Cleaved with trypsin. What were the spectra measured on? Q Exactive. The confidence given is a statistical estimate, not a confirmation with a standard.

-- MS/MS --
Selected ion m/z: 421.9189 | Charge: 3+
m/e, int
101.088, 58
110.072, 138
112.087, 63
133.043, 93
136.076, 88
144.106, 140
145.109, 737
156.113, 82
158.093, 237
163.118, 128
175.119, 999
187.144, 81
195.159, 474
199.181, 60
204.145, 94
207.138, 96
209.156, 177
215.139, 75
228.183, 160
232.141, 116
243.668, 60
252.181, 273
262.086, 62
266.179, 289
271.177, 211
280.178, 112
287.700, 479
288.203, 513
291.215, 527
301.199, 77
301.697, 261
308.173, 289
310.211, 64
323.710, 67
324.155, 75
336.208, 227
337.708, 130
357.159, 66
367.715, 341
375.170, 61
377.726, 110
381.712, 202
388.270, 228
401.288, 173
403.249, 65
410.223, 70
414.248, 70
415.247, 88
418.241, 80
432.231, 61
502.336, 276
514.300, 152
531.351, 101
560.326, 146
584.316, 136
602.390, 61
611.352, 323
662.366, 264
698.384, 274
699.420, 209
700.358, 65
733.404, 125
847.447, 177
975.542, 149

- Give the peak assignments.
  112.087 -> imm. R-NH3, 133.043 -> imm. C(cam), 145.109 -> whole tag, 158.093 -> y1-NH3, 175.119 -> y1, 209.156 -> b1²⁺, 266.179 -> b2²⁺, 271.177 -> y2-NH3, 288.203 -> y2, 301.697 -> b3²⁺, 357.159 -> internal C[Carbamidomethyl]TL-H2O, 375.170 -> internal C[Carbamidomethyl]TL, 381.712 -> b4²⁺, 401.288 -> y3, 502.336 -> y4, 531.351 -> b2, 602.390 -> b3, 662.366 -> y5, 733.404 -> y6, 847.447 -> y7

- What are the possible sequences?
  [iTRAQ4plex]-K[iTRAQ4plex]NAC[Carbamidomethyl]TLIR
Probability correct: 99%

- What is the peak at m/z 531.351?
  Ion b2 is the peak at m/z 531.351: the first 2 residues (KN), charge 1+.

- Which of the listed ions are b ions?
  b1, b2, b3 and b4.